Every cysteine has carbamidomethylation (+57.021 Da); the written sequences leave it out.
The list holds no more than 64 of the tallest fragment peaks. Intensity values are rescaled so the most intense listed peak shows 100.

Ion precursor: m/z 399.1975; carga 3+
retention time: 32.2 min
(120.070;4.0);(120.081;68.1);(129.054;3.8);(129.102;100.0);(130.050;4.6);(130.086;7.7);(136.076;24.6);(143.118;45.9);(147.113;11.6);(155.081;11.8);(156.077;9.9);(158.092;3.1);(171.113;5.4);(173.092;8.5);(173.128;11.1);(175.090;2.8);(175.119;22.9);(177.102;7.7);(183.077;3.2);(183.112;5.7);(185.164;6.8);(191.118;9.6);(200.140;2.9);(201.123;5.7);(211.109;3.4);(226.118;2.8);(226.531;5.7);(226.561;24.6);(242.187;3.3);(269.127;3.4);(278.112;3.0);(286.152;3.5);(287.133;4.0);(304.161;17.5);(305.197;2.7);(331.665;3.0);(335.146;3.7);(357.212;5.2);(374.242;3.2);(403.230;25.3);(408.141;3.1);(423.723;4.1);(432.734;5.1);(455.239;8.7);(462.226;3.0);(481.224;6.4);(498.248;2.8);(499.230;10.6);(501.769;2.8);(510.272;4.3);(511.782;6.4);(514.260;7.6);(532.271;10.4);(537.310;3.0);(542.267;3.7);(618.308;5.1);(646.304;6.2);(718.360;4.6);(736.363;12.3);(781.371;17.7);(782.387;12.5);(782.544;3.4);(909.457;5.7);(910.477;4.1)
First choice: EAMKGFEVER
Confidence in the match: 99%
Modifications: none; Chemical formula: C51H82N14O17S; Theoretical neutral mass: 1194.5703 Da; Share of listed intensity explained: 33%; Bond coverage: 7 of 9; Protein: Dipeptidase PepV (CBS1_03645, A0ABX5QR39); Location: 363-372; Species: Fervidobacterium changbaicum
Peak labels:
(120.070;4.0) <?>;(120.081;68.1) <imm. F>;(129.054;3.8) <?>;(129.102;100.0) <?>;(130.050;4.6) <?>;(130.086;7.7) <?>;(136.076;24.6) <?>;(143.118;45.9) <?>;(147.113;11.6) <?>;(155.081;11.8) <?>;(156.077;9.9) <?>;(158.092;3.1) <y(1)-17>;(171.113;5.4) <?>;(173.092;8.5) <a(2)>;(173.128;11.1) <?>;(175.090;2.8) <?>;(175.119;22.9) <y(1)>;(177.102;7.7) <?>;(183.077;3.2) <b(2)-18>;(183.112;5.7) <?>;(185.164;6.8) <?>;(191.118;9.6) <?>;(200.140;2.9) <?>;(201.123;5.7) <?>;(211.109;3.4) <?>;(226.118;2.8) <?>;(226.531;5.7) <?>;(226.561;24.6) <?>;(242.187;3.3) <?>;(269.127;3.4) <?>;(278.112;3.0) <?>;(286.152;3.5) <y(2)-18>;(287.133;4.0) <y(2)-17>;(304.161;17.5) <y(2)>;(305.197;2.7) <?>;(331.665;3.0) <?>;(335.146;3.7) <?>;(357.212;5.2) <?>;(374.242;3.2) <?>;(403.230;25.3) <y(3)>;(408.141;3.1) <?>;(423.723;4.1) <y(7)-18^2>;(432.734;5.1) <y(7)^2>;(455.239;8.7) <?>;(462.226;3.0) <?>;(481.224;6.4) <?>;(498.248;2.8) <y(8)^2>;(499.230;10.6) <b(5)-18>;(501.769;2.8) <?>;(510.272;4.3) <?>;(511.782;6.4) <?>;(514.260;7.6) <y(4)-18>;(532.271;10.4) <y(4)>;(537.310;3.0) <?>;(542.267;3.7) <?>;(618.308;5.1) <?>;(646.304;6.2) <b(6)-18>;(718.360;4.6) <?>;(736.363;12.3) <y(6)>;(781.371;17.7) <?>;(782.387;12.5) <?>;(782.544;3.4) <?>;(909.457;5.7) <?>;(910.477;4.1) <?>

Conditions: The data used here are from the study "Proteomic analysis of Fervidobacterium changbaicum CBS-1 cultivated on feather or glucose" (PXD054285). Organism(s): Fervidobacterium changbaicum. Sample details: strain: CBS-1; genome: CP026721. The proteins underwent trypsin digestion. MS used: Orbitrap Exploris 480.